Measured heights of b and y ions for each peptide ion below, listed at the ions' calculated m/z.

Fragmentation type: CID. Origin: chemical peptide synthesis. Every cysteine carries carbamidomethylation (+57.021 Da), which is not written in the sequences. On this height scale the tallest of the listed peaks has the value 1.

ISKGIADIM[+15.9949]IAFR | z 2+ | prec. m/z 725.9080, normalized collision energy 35
322.1874;0.08 y2
329.2183;0.09 b3
343.1976;0.01 b7^2
383.7177;0.01 y6^2
386.2398;0.09 b4
393.2245;0.10 y3
399.7396;0.01 b8^2
441.2311;0.01 y7^2
499.3239;0.31 b5
506.3085;0.08 y4
533.2917;0.01 y9^2
570.3610;0.18 b6
625.8499;0.94 y11^2
638.8521;0.03 b12^2
653.3439;0.21 y5
669.3659;0.23 y12^2
685.3879;0.28 b7
766.4280;0.37 y6
798.4720;0.09 b8
881.4550;0.36 y7
945.5074;0.04 b9
952.4921;1.00 y8
1058.5914;0.19 b10
1065.5762;0.20 y9
1122.5975;0.76 y10
1129.6285;0.08 b11
1250.6925;0.02 y11
1276.6970;0.06 b12

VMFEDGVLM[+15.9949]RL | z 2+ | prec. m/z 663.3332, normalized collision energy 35
231.1162;0.07 b2
288.2030;0.08 y2
324.1991;0.01 y5^2
378.1846;0.04 b3
410.2233;0.01 y7^2
435.2384;0.17 y3
507.2272;0.06 b4
548.2788;1.00 y9^2
548.3225;1.00 y4
597.7859;0.34 b10^2
613.7990;0.09 y10^2
622.2542;0.12 b5
647.3909;0.05 y5
679.2756;0.02 b6
704.4124;0.20 y6
778.3440;0.14 b7
819.4393;0.23 y7
891.4280;0.08 b8
948.4819;0.16 y8
1038.4635;0.05 b9
1095.5503;0.32 y9
1194.5646;0.01 b10
1226.5908;0.01 y10

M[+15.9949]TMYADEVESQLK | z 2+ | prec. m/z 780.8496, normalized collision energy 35
249.0903;0.19 b2
260.1969;0.04 y2
352.2029;0.04 y6^2
380.1308;0.24 b3
388.2554;0.03 y3
474.2376;0.01 y8^2
475.2875;0.32 y4
543.1942;0.17 b4
591.2878;0.01 y10^2
604.3301;0.38 y5
614.2313;0.08 b5
656.8081;0.08 y11^2
703.3985;0.25 y6
707.3320;0.03 y12^2
729.2582;0.12 b6
832.4411;0.25 y7
858.3008;0.09 b7
947.4680;0.58 y8
957.3692;0.14 b8
1018.5051;0.86 y9
1086.4119;0.15 b9
1173.4438;0.03 b10
1181.5685;1.00 y10
1301.5024;0.06 b11
1312.6089;0.35 y11
1413.6566;0.04 y12
1414.5865;0.13 b12

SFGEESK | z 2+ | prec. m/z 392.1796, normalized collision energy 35
147.1128;0.02 y1
234.1448;0.04 y2
235.1077;0.34 b2
275.1294;0.01 y5^2
292.1292;0.02 b3
348.6636;0.04 y6^2
363.1874;0.02 y3
421.1718;0.01 b4
492.2300;0.02 y4
549.2515;1.00 y5
550.2144;0.18 b5
637.2464;0.02 b6
696.3199;0.02 y6

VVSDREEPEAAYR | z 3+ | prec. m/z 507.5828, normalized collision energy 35
175.1190;0.01 y1
199.1441;0.11 b2
205.1133;0.01 y3^2
240.6319;0.01 y4^2
279.1557;0.01 b5^2
286.1761;0.01 b3
338.1823;0.01 y2
343.6770;0.01 b6^2
353.6796;0.28 y6^2
401.2031;0.01 b4
408.1983;0.05 b7^2
409.2194;0.03 y3
418.2009;0.01 y7^2
456.7247;0.01 b8^2
480.2565;0.07 y4
482.7222;0.01 y8^2
521.2460;0.03 b9^2
556.7646;0.03 b10^2
560.7727;0.01 y9^2
592.2831;0.01 b11^2
609.2991;0.02 y5
618.2862;0.03 y10^2
661.8022;1.00 y11^2
673.8148;0.01 b12^2
686.3468;0.01 b6
706.3519;0.07 y6
711.3364;0.09 y12^2
815.3893;0.11 b7
835.3945;0.01 y7
964.4371;0.01 y8
1041.4847;0.01 b9
1112.5219;0.01 b10
1183.5590;0.01 b11

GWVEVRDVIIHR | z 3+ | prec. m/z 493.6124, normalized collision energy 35
156.5926;0.01 y2^2
175.1190;0.01 y1
213.1346;0.01 y3^2
244.1080;0.18 b2
269.6766;0.02 y4^2
312.1779;0.03 y2
319.2108;0.03 y5^2
343.1765;0.03 b3
364.1979;0.01 b6^2
376.7243;0.01 y6^2
421.7114;0.01 b7^2
425.2619;0.11 y3
454.7749;0.02 y7^2
471.2456;0.04 b8^2
472.2191;0.01 b4
504.3091;0.08 y8^2
527.7877;0.02 b9^2
538.3460;0.09 y4
568.8304;0.23 y9^2
571.2875;0.01 b5
584.3297;0.01 b10^2
618.3646;1.00 y10^2
637.4144;0.01 y5
652.8591;0.01 b11^2
711.4042;0.01 y11^2
727.3886;0.01 b6
752.4413;0.01 y6
842.4155;0.03 b7
941.4839;0.03 b8
1054.5680;0.01 b9
1167.6521;0.01 b10

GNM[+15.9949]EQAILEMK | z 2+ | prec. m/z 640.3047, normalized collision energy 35
278.1533;0.29 y2
317.1856;0.01 y5^2
319.1071;0.09 b3
352.7042;0.01 y6^2
407.1959;0.44 y3
448.1497;0.10 b4
481.2548;0.01 y8^2
520.2800;1.00 y4
554.7725;0.79 y9^2
576.2083;0.12 b5
611.7939;0.23 y10^2
633.3640;0.31 y5
647.2454;0.02 b6
704.4011;0.38 y6
760.3294;0.44 b7
832.4597;0.36 y7
873.4135;0.41 b8
961.5023;0.43 y8
1002.4561;0.35 b9
1108.5377;0.08 y9
1133.4966;0.21 b10

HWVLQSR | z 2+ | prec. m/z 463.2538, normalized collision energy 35
175.1190;0.01 y1
252.1505;0.01 y4^2
262.1510;0.02 y2
268.6526;0.01 b4^2
324.1455;0.55 b2
332.6819;0.01 b5^2
376.1979;0.01 b6^2
390.2096;0.05 y3
394.7243;0.04 y6^2
423.2139;0.07 b3
503.2936;0.26 y4
536.2980;0.03 b4
602.3621;1.00 y5
664.3566;0.02 b5
751.3886;0.01 b6
788.4413;0.60 y6

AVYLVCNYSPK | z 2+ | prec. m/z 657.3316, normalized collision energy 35
244.1656;0.26 y2
331.1976;0.49 y3
334.1761;0.25 b3
434.2051;0.01 y7^2
447.2602;0.39 b4
494.2609;0.10 y4
546.3286;0.44 b5
572.2788;1.00 y9^2
608.3038;0.16 y5
621.8130;0.03 y10^2
706.3593;0.10 b6
768.3345;0.91 y6
820.4022;0.04 b7
867.4029;0.75 y7
980.4870;0.26 y8
983.4655;0.40 b8
1070.4976;0.40 b9
1143.5503;0.18 y9
1167.5503;0.01 b10